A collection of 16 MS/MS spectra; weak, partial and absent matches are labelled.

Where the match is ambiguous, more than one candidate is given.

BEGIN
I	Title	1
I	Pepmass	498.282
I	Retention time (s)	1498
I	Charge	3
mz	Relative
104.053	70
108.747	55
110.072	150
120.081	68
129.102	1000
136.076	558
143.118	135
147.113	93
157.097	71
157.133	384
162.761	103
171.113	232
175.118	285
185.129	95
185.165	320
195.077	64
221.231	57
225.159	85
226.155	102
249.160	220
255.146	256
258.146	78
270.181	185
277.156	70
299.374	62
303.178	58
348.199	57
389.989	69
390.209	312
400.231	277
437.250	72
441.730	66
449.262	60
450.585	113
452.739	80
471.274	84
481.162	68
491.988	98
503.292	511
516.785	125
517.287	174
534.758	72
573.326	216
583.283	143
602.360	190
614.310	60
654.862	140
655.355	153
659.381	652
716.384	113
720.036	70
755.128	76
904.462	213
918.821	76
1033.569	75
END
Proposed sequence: ALYIKSTMGKPQR - 99%
Peaks accounted for: {"M immonium": 104.053, "Y immonium": 136.076, "a2": 157.133, "y1": 175.118, "b2": 185.129, "y2": 303.178, "y3": 400.231, "y8(2+)": 452.739, "y9(2+)": 516.785, "y10(2+)": 573.326, "y11(2+)": 654.862, "b6-NH3": 659.381, "y6": 716.384, "y8": 904.462}

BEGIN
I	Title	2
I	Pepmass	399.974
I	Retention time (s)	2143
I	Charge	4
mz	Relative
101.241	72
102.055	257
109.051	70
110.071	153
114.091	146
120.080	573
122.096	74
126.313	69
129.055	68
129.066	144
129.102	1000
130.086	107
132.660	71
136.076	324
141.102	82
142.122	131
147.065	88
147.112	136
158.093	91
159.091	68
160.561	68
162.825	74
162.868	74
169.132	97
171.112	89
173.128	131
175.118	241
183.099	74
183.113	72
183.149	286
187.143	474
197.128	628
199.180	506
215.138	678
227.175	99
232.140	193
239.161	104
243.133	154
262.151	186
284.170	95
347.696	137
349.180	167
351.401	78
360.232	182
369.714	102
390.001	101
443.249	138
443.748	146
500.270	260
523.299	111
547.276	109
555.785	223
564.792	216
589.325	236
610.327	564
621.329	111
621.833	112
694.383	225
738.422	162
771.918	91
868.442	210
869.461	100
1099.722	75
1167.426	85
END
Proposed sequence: LIEIENFKSYKGR - 99%
Peaks accounted for: {"E immonium": 102.055, "F immonium": 120.080, "Y immonium": 136.076, "y1-NH3": 158.093, "y1": 175.118, "a2": 199.180, "b2": 227.175, "y2": 232.140, "y4(2+)": 262.151, "y3": 360.232, "y6(2+)": 369.714, "y7(2+)": 443.249, "y7(2+) M+1": 443.748, "y8(2+)": 500.270, "y4": 523.299, "y9-H2O(2+)": 555.785, "y9(2+)": 564.792, "y5": 610.327, "y10(2+)": 621.329, "y10(2+) M+1": 621.833, "b6-H2O": 694.383, "y6": 738.422}

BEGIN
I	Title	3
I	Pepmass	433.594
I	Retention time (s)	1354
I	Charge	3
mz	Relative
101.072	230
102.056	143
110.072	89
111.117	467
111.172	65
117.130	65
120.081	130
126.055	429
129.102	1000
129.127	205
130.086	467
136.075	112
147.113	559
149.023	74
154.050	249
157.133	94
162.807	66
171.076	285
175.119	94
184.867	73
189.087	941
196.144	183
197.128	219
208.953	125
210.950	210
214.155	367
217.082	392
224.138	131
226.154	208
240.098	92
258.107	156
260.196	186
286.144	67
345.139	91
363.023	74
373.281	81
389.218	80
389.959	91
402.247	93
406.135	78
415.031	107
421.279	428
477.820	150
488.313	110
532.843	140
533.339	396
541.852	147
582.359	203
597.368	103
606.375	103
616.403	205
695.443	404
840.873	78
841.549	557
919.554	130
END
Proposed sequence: SEQLPKKDIIK - 99%
Peaks accounted for: {"Q immonium": 101.072, "E immonium": 102.056, "y1-H2O": 129.102, "y1-NH3": 130.086, "y1": 147.113, "a2": 189.087, "b2": 217.082, "int. PK": 226.154, "int. EQ-H2O": 240.098, "int. EQ": 258.107, "y2": 260.196, "b3": 345.139, "y3": 373.281, "y7(2+)": 421.279, "y8(2+)": 477.820, "y4": 488.313, "y9-H2O(2+)": 532.843, "y9-NH3(2+)": 533.339, "y9(2+)": 541.852, "int. PKKDI": 582.359, "y10-H2O(2+)": 597.368, "y10(2+)": 606.375, "y5": 616.403, "int. PKKDII": 695.443, "y7": 841.549}

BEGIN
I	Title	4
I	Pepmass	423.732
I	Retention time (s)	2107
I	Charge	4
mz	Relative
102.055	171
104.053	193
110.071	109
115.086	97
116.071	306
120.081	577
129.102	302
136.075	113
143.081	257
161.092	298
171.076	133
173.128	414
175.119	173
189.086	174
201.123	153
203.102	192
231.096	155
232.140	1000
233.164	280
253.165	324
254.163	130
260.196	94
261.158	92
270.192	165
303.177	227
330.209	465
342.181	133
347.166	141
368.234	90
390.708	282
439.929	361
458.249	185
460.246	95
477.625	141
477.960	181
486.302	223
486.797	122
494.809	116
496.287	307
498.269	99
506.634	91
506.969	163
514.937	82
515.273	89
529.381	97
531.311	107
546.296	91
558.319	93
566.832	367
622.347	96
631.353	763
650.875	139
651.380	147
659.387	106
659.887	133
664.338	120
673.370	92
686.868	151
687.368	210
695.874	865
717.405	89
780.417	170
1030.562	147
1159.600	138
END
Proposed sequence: ISTEEAIRKGFIDGR - 99%
Peaks accounted for: {"E immonium": 102.055, "F immonium": 120.081, "a2": 173.128, "y1": 175.119, "b2": 201.123, "y2": 232.140, "y3": 347.166, "y4": 460.246, "y9(2+)": 531.311, "y10-NH3(2+)": 558.319, "y10(2+)": 566.832, "y11-H2O(2+)": 622.347, "y11(2+)": 631.353, "y6": 664.338, "b12(2+)": 673.370, "y12-H2O(2+)": 686.868, "y12-H2O(2+) M+1": 687.368, "y12(2+)": 695.874}

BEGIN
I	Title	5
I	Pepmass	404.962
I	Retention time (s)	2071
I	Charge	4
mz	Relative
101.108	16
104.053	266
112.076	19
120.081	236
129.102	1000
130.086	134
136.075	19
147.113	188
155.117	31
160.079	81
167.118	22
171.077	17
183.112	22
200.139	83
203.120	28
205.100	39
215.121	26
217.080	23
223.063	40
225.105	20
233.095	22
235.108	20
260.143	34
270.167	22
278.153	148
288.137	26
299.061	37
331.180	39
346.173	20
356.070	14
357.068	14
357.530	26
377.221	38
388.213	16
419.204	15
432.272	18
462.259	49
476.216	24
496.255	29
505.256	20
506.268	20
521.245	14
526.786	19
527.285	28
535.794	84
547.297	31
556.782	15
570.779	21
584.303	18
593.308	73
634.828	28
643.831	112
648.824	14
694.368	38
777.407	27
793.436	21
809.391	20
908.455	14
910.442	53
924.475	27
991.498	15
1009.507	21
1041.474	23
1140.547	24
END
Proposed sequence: AKMTDFDRFKVMK - 99%
Peaks accounted for: {"K immonium": 101.108, "M immonium": 104.053, "F immonium": 120.081, "y1-H2O": 129.102, "y1-NH3": 130.086, "y1": 147.113, "b2-NH3": 183.112, "b2": 200.139, "int. MT-CO": 205.100, "int. TD": 217.080, "int. MT": 233.095, "y2-H2O": 260.143, "y6(3+)": 270.167, "y2": 278.153, "b3": 331.180, "y8(3+)": 357.530, "y3": 377.221, "int. FDR": 419.204, "int. RFK": 432.272, "y7(2+)": 462.259, "int. KMTD": 476.216, "y8-H2O(2+)": 526.786, "y8-NH3(2+)": 527.285, "y8(2+)": 535.794, "int. DRFK": 547.297, "y9-H2O(2+)": 584.303, "y9(2+)": 593.308, "y10-H2O(2+)": 634.828, "y10(2+)": 643.831}

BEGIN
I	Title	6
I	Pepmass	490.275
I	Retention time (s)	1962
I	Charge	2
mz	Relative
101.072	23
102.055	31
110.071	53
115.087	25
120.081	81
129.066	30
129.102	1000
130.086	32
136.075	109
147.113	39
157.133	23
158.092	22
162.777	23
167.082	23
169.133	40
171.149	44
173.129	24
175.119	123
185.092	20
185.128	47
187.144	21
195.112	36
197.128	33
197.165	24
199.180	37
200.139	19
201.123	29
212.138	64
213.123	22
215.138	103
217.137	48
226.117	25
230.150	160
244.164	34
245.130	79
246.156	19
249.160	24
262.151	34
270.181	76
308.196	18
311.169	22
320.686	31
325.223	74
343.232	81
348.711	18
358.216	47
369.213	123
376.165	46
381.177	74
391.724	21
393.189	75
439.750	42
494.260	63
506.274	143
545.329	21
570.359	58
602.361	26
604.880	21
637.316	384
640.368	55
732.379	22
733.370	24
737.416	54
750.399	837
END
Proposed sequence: TKLMLMSR - 99%
Peaks accounted for: {"y1-NH3": 158.092, "y1": 175.119, "b2-H2O": 212.138, "b2-NH3": 213.123, "b2": 230.150, "y4-NH3(2+)": 245.130, "y2": 262.151, "b3-H2O": 325.223, "b3": 343.232, "int. LML": 358.216, "y3-NH3": 376.165, "y3": 393.189, "y7(2+)": 439.750, "y4": 506.274, "y5": 637.316, "y6-NH3": 733.370, "y6": 750.399}

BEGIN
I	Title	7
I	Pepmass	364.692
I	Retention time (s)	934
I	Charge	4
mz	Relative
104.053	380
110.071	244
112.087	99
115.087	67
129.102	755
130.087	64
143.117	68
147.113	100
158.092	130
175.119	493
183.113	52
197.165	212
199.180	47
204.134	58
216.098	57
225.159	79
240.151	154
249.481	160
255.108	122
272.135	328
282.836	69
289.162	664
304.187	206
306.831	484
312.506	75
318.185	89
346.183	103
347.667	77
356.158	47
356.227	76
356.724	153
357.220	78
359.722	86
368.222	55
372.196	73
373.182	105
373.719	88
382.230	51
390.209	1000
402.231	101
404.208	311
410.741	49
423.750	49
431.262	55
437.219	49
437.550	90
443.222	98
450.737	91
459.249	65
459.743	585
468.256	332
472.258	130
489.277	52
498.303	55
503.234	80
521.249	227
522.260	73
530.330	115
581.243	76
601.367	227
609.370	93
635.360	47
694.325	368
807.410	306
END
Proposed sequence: KIIRDHGDMTNR - 99%
Peaks accounted for: {"M immonium": 104.053, "H immonium": 110.071, "R-NH3 immonium": 112.087, "y1-NH3": 158.092, "y1": 175.119, "int. TN": 216.098, "b2-NH3": 225.159, "y2-NH3": 272.135, "y2": 289.162, "b8(3+)": 312.506, "y3-H2O": 372.196, "y3-NH3": 373.182, "b6-NH3(2+)": 373.719, "b6(2+)": 382.230, "y3": 390.209, "b7-NH3(2+)": 402.231, "b7(2+)": 410.741, "y11(3+)": 443.222, "b8-H2O(2+)": 459.249, "b8-NH3(2+)": 459.743, "b8(2+)": 468.256, "int. IIRD": 498.303, "y4-H2O": 503.234, "y4": 521.249, "b5-NH3": 609.370}

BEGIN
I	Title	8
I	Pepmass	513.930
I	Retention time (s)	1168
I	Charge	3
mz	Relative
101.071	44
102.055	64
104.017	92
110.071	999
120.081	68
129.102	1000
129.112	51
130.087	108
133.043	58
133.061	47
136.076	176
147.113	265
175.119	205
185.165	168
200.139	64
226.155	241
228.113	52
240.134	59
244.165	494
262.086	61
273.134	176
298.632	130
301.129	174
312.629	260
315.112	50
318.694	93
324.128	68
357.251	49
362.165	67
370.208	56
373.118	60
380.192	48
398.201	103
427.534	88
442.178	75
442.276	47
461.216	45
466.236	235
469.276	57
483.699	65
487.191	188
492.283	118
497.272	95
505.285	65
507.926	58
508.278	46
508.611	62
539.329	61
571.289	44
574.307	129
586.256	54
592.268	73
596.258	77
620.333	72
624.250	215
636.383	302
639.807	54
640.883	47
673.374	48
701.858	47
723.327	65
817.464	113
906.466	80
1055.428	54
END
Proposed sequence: HYGEHVC(cam)TAKLPK - 99%
Peaks accounted for: {"E immonium": 102.055, "H immonium": 110.071, "y1-H2O": 129.102, "y1-NH3": 130.087, "C(cam) immonium": 133.043, "Y immonium": 136.076, "y1": 147.113, "int. AK": 200.139, "y2-H2O": 226.155, "y2": 244.165, "int. C(cam)T": 262.086, "a2": 273.134, "b2": 301.129, "b5(2+)": 312.629, "int. GEH": 324.128, "y3": 357.251, "b6(2+)": 362.165, "b7(2+)": 442.178, "int. C(cam)TAK": 461.216, "b8-H2O(2+)": 483.699, "b4": 487.191, "precursor-H2O(3+)": 507.926, "b10(2+)": 592.268, "a5": 596.258, "y11(2+)": 620.333, "b5": 624.250, "b11-H2O(2+)": 639.807, "y12(2+)": 701.858, "b6": 723.327, "y7": 817.464, "b9": 1055.428}

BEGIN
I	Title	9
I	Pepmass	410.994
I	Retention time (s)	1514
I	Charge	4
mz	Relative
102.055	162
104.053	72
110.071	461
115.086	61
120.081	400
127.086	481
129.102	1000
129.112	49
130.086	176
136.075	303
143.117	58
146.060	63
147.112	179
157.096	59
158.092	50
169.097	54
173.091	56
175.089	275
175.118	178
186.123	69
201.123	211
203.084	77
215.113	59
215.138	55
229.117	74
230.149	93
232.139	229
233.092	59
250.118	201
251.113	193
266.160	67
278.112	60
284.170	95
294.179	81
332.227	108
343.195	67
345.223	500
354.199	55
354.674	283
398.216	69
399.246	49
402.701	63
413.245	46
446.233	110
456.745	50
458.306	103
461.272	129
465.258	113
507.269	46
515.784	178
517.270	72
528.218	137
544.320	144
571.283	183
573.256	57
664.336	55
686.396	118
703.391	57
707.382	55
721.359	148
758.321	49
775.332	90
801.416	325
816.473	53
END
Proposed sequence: ATKKEPAVLELEGKK - 90%
Peaks accounted for: {"E immonium": 102.055, "y1-H2O": 129.102, "y1-NH3": 130.086, "y1": 147.112, "b2": 173.091, "y3": 332.227, "y6-H2O(2+)": 343.195, "b8(2+)": 413.245, "y4": 461.272, "y6": 703.391, "y7": 816.473}

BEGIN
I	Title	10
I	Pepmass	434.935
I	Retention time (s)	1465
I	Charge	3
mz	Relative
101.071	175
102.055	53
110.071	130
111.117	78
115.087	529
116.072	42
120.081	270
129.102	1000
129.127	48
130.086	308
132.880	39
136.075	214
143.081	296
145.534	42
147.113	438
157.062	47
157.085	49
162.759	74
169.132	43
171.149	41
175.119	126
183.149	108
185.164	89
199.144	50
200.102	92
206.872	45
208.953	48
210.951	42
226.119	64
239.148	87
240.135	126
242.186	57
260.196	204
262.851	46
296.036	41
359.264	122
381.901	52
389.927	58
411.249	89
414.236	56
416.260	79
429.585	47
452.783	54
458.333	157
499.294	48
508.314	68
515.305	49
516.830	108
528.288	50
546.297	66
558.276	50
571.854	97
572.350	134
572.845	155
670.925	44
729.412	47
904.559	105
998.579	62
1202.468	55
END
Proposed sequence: AAQKGFNKVVLK - 99%
Peaks accounted for: {"Q immonium": 101.071, "a2": 115.087, "F immonium": 120.081, "y1-H2O": 129.102, "y1-NH3": 130.086, "b2": 143.081, "y1": 147.113, "int. VV-CO": 171.149, "int. VV": 199.144, "int. AQ": 200.102, "y2-H2O": 242.186, "y2": 260.196, "y3": 359.264, "y8(2+)": 452.783, "y4": 458.333, "y9-NH3(2+)": 508.314, "y9(2+)": 516.830, "y10-NH3(2+)": 572.350, "y8": 904.559}

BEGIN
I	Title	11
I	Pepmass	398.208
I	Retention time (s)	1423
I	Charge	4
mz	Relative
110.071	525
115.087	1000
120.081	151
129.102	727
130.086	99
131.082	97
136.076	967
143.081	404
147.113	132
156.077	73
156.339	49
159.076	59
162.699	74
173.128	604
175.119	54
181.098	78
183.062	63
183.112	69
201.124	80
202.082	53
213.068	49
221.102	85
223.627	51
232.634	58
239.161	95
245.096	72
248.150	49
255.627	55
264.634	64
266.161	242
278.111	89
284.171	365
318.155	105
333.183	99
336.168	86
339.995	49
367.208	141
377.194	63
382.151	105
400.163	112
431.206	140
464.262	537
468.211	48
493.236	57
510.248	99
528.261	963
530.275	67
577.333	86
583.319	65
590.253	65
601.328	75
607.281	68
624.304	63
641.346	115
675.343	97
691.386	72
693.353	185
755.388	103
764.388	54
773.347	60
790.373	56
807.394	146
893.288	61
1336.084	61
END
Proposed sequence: AASLKSNYNLPM(ox)HK - 99%
Peaks accounted for: {"H immonium": 110.071, "a2": 115.087, "y1-H2O": 129.102, "y1-NH3": 130.086, "int. AS-CO": 131.082, "Y immonium": 136.076, "b2": 143.081, "y1": 147.113, "int. AS": 159.076, "int. SL-CO": 173.128, "int. SL-H2O": 183.112, "int. SL": 201.124, "int. SN": 202.082, "y4-CH4SO(2+)": 232.634, "int. PM(ox)": 245.096, "y4(2+)": 264.634, "y2-H2O": 266.161, "int. NY": 278.111, "y2": 284.171, "y3-CH4SO": 367.208, "int. PM(ox)H": 382.151, "y3": 431.206, "y4-CH4SO": 464.262, "y4-H2O": 510.248, "y4": 528.261, "y10(2+)": 624.304, "y5": 641.346, "y6-CH4SO": 691.386, "y6": 755.388}

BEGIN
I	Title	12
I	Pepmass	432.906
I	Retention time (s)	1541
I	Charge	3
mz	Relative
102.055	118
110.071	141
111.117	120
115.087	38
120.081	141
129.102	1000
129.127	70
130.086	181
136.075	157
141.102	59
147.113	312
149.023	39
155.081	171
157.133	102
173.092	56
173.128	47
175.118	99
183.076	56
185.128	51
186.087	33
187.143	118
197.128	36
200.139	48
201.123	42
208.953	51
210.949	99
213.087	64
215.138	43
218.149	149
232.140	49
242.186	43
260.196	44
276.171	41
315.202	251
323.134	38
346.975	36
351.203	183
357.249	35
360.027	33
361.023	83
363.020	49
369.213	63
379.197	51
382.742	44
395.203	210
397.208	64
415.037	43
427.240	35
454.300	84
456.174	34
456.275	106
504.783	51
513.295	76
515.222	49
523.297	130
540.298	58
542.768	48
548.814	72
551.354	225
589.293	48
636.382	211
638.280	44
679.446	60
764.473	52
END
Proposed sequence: EAANFKLKYGR - 99%
Peaks accounted for: {"a1": 102.055, "F immonium": 120.081, "Y immonium": 136.075, "a2": 173.092, "y1": 175.118, "b2-H2O": 183.076, "y2": 232.140, "b7-NH3(2+)": 379.197, "y6(2+)": 382.742, "y3": 395.203, "y7(2+)": 456.275, "y8-NH3(2+)": 504.783, "y8(2+)": 513.295, "b5-H2O": 515.222, "y4": 523.297, "y9-NH3(2+)": 540.298, "y9(2+)": 548.814, "y5": 636.382, "y6": 764.473}

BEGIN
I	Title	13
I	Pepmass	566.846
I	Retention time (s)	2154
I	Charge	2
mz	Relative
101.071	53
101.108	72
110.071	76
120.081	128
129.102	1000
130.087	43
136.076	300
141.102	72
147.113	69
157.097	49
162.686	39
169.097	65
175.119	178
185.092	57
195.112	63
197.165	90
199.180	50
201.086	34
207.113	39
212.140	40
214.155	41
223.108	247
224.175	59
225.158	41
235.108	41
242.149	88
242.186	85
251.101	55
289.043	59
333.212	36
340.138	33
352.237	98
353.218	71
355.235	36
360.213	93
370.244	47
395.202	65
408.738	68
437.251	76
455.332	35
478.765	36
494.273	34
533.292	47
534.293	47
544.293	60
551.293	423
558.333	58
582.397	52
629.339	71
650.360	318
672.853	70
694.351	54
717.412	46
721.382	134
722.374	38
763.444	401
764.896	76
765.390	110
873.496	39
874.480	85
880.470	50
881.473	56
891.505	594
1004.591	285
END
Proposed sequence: no confident match

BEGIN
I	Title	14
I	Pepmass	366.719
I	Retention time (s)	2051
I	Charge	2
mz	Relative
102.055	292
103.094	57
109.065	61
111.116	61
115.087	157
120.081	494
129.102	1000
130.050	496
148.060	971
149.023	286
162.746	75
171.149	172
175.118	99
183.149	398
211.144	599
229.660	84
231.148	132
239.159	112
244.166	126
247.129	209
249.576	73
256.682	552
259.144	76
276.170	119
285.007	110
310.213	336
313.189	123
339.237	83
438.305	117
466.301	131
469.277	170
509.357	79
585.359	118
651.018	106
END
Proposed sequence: unidentified

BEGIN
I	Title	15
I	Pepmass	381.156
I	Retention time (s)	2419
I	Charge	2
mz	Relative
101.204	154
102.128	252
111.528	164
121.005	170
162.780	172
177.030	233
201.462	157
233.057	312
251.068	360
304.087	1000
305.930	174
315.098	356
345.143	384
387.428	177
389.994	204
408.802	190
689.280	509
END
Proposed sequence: no confident match

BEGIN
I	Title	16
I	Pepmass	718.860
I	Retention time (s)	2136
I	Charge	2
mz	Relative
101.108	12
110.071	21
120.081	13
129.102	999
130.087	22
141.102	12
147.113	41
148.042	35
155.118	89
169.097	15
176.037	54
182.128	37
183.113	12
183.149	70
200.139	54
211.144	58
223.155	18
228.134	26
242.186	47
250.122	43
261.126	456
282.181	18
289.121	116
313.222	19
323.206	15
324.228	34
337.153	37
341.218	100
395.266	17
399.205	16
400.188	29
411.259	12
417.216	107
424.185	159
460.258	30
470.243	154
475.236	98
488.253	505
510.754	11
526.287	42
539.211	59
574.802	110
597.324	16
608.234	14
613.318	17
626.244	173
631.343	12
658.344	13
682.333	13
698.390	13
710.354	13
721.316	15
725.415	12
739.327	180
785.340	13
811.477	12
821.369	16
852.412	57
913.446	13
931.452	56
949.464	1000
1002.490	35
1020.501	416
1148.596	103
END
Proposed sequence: unknown

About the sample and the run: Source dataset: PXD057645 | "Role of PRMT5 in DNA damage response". Species of origin: Homo sapiens. The sample: treatment: untreated. Peptides were produced with trypsin as the protease. These are HCD spectra acquired on Orbitrap Exploris 240.